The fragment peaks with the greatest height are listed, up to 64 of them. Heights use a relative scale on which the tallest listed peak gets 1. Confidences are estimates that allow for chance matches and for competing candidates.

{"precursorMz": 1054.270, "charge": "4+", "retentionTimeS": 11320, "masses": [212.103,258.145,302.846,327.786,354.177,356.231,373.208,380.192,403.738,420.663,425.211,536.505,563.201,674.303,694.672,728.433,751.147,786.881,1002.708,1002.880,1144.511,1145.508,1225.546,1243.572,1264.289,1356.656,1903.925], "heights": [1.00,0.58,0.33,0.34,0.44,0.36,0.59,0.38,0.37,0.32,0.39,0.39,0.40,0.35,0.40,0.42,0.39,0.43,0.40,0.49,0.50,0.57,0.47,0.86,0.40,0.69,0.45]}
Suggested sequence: SIGVAEMDGHFVISFLEAPNPAANASMEEWTLALKNPVSA [60%]
Assignments: 373.208 [y4+] | 728.433 [y7+] | 258.145 [b3+] | 1144.511 [b11+] | 1243.572 [b12+] | 1356.656 [b13+] | 1903.925 [b18+] | 786.881 [b15-H2O++] | 354.177 [internal NPAA] | 356.231 [internal LKN] | 380.192 [internal APNP] | 425.211 [internal PAANA] | 1145.508 [b11+ 13C]

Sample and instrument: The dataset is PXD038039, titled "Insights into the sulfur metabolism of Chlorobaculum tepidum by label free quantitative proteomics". Organism of origin: Chlorobaculum tepidum TLS. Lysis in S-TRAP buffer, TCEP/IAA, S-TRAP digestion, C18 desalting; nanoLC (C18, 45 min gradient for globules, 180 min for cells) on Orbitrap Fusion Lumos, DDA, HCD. enzyme=trypsin. Peptide fragmentation: HCD.